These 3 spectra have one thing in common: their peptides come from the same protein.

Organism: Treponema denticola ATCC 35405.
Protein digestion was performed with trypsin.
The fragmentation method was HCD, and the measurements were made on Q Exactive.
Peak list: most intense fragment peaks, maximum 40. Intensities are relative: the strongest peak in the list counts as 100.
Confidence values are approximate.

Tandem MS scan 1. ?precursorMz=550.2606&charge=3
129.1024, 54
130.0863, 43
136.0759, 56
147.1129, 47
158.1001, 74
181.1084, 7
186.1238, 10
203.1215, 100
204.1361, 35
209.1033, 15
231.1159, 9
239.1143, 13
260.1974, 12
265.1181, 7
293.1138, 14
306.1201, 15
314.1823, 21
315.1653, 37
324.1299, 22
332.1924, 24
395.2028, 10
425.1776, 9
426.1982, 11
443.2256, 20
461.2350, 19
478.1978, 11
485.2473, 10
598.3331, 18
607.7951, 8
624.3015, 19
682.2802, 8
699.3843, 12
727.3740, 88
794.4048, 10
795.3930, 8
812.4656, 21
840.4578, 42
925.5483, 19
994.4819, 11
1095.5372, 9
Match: MVDAHTAEGLYEQGK, probability 99%
What each peak is: 147.1129 (y1) | 204.1361 (y2) | 332.1924 (y3) | 461.2350 (y4) | 624.3015 (y5) | 794.4048 (y7) | 994.4819 (y9) | 1095.5372 (y10) | 231.1159 (b2) | 129.1024 (y1-H2O) | 130.0863 (y1-NH3) | 186.1238 (y2-H2O) | 314.1823 (y3-H2O) | 315.1653 (y3-NH3) | 443.2256 (y4-H2O) | 607.7951 (y11-H2O 2+) | 203.1215 (a2) | 181.1084 (internal AH-CO) | 209.1033 (internal AH) | 239.1143 (internal HT) | 265.1181 (internal YE-CO) | 293.1138 (internal YE) | 324.1299 (internal DAH) | 425.1776 (internal DAHT) | 136.0759 (immonium Y)
Looks chimeric with: RQEALELIK/2 at m/z 550.33, with 260.1974 (y2) | 485.2473 (b4) | 598.3331 (b5) | 727.3740 (b6) | 840.4578 (b7)

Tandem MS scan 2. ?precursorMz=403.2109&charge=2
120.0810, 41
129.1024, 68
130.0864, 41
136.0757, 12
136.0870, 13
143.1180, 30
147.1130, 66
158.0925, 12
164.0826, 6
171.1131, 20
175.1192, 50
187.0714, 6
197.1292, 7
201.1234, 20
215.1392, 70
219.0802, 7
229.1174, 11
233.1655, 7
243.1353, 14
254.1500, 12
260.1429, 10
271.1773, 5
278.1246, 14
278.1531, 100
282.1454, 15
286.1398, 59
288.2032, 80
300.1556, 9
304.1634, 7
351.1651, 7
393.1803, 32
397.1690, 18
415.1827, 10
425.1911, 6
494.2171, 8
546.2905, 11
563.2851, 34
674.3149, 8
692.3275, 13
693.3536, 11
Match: LEGIDMK, probability 99%
What each peak is: 147.1130 (y1) | 278.1531 (y2) | 393.1803 (y3) | 563.2851 (y5) | 282.1454 (y5 2+) | 692.3275 (y6) | 243.1353 (b2) | 300.1556 (b3) | 129.1024 (y1-H2O) | 130.0864 (y1-NH3) | 260.1429 (y2-H2O) | 674.3149 (y6-H2O) | 215.1392 (a2) | 143.1180 (internal GI-CO) | 171.1131 (internal GI) | 187.0714 (internal EG) | 201.1234 (internal ID-CO) | 229.1174 (internal ID) | 286.1398 (internal GID) | 415.1827 (internal EGID)

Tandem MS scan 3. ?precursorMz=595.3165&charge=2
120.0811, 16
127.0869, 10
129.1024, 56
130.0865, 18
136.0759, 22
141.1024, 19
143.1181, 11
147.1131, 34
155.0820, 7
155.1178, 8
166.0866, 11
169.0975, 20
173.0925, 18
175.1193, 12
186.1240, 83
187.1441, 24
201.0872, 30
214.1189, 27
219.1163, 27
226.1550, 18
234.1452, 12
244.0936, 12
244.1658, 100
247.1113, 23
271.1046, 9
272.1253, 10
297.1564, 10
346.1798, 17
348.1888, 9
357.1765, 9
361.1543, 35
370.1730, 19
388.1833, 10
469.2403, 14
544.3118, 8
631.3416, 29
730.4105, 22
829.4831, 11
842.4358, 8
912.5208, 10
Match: NVM(+15.99)VVSGGSVPK, probability 99%
What each peak is: 147.1131 (y1) | 244.1658 (y2) | 544.3118 (y6) | 631.3416 (y7) | 730.4105 (y8) | 829.4831 (y9) | 214.1189 (b2) | 361.1543 (b3) | 129.1024 (y1-H2O) | 130.0865 (y1-NH3) | 226.1550 (y2-H2O) | 912.5208 (y10-CH4SO) | 297.1564 (b3-CH4SO) | 186.1240 (a2) | 219.1163 (internal VM(+15.99)-CO) | 247.1113 (internal VM(+15.99)) | 346.1798 (internal VM(+15.99)V)

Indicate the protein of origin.
Glycine reductase complex protein GrdC (grdC, Q73R51).

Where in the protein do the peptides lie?
MVDAHTAEGLYEQGK (152-166), LEGIDMK (206-212), NVMVVSGGSVPK (279-290).

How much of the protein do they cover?
Of the 512 residues in the protein, the peptides cover 34, or 7%.